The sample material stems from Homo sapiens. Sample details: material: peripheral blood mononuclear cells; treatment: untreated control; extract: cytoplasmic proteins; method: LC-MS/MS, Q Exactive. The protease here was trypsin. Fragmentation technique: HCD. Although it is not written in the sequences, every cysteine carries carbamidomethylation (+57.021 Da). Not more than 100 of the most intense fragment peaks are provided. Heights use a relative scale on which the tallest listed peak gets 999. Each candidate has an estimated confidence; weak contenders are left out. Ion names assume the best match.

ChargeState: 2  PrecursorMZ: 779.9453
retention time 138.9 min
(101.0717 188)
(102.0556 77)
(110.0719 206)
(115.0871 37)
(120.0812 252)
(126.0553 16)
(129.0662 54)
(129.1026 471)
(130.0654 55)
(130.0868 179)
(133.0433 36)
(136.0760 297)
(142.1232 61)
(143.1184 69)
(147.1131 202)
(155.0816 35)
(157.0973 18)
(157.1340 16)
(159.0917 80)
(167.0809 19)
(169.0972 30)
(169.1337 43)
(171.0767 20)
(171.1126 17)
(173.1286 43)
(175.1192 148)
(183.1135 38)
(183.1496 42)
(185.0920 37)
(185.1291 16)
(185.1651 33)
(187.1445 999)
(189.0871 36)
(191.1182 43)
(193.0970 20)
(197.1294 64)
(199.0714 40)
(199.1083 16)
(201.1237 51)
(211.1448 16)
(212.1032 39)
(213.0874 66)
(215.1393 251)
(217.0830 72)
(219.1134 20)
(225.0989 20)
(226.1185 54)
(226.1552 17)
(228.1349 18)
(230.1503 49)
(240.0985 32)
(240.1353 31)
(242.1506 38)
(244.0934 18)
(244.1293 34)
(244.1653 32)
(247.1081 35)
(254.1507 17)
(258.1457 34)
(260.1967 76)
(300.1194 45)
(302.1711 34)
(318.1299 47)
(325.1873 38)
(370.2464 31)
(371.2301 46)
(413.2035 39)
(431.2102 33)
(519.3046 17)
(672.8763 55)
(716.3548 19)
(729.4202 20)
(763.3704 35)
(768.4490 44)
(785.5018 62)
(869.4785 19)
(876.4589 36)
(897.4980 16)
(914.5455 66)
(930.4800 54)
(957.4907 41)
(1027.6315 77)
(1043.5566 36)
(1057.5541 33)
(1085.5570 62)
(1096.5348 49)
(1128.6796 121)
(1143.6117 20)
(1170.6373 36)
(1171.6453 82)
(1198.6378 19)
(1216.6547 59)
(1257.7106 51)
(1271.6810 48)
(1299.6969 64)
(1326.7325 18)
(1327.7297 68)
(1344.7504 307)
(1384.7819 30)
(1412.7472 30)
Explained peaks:
- 147.1131: y1
- 260.1967: y2
- 785.5018: y6
- 914.5455: y7
- 1027.6315: y8
- 1128.6796: y9
- 1257.7106: y10
- 1344.7504: y11
- 672.8763: y11++
- 729.4202: y12++
- 215.1393: b2
- 302.1711: b3
- 431.2102: b4
- 930.4800: b8
- 1043.5566: b9
- 1171.6453: b10
- 1299.6969: b11
- 1412.7472: b12
- 129.1026: y1-H2O
- 130.0868: y1-NH3
- 370.2464: y3-H2O
- 371.2301: y3-NH3
- 897.4980: y7-NH3
- 1326.7325: y11-H2O
- 1327.7297: y11-NH3
- 197.1294: b2-H2O
- 413.2035: b4-H2O
- 187.1445: a2
- 1384.7819: a12
- 173.1286: int. IS-CO
- 183.1135: int. IS-H2O
- 189.0871: int. SE-CO
- 199.0714: int. SE-H2O
- 201.1237: int. IS
- 217.0830: int. SE
- 242.1506: int. LQ
- 300.1194: int. SET-H2O
- 318.1299: int. SET
- 101.0717: Q immonium
- 102.0556: E immonium
Potential peptides:
#1 TISETIERLQQLK (confident)
Chemical formula: C67H119N19O23
Intensity explained: 60%
From protein: Threonine--tRNA ligase 1, cytoplasmic (TARS1, P26639)
Species: Homo sapiens
Observed mass: 1557.876 Da